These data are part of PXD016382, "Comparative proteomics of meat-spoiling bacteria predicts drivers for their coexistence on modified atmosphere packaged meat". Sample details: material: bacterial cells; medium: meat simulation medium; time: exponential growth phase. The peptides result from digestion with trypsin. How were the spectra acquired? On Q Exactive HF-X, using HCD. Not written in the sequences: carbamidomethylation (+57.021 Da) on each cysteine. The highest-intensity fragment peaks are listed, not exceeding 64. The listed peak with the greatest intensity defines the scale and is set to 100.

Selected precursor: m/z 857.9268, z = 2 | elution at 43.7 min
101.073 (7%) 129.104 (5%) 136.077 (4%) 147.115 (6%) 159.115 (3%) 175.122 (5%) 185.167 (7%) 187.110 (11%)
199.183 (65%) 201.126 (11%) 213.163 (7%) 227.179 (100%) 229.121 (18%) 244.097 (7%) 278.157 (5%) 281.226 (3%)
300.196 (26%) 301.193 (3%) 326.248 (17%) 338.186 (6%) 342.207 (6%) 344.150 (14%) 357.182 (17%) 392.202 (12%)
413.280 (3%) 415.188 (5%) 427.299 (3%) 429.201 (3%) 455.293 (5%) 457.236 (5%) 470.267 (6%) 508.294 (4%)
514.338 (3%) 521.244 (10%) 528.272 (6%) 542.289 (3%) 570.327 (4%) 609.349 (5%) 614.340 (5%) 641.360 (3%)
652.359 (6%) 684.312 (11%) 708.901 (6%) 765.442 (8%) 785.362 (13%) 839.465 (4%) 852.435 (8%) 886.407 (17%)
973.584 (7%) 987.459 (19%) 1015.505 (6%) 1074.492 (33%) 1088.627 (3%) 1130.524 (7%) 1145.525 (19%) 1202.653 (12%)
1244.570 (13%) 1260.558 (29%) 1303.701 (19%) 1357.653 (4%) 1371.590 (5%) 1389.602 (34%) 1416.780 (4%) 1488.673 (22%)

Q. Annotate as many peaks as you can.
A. y1 +K 147.115, y2 +M 278.157, y3 +N 392.202, y4 +E 521.244, y5 +Y 684.312, y6 +T 785.362, y7 +T 886.407, y8 +T 987.459, y9 +S 1074.492, y10 +A 1145.525, y11 +D 1260.558, y12 +E 1389.602, y13 +V 1488.673, b2 +IL 227.179, b3 +V 326.248, b4 +E 455.293, b5 +D 570.327, b6 +A 641.360, y1-H2O 129.104, y12-H2O 1371.590, a2 199.183, a4 427.299, int LV-CO 185.167, int VE-CO 201.126, int LV 213.163, int VE 229.121, int EN 244.097, int LVE 342.207, int VED 344.150, int VEDA 415.188, int LVED 457.236, immonium Y 136.077

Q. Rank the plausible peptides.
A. ILVEDASTTTYENMK (prob. 0.99)

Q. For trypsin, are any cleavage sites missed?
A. No missed sites.

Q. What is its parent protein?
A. DUF218 domain-containing protein (CKN69_01790, A0A7Z8G569, Carnobacterium divergens), residues 236 to 250 (other genes whose proteins hold it: 1).

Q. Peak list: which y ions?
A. y1, y2, y3, y4, y5, y6, y7, y8, y9, y10, y11, y12 and y13.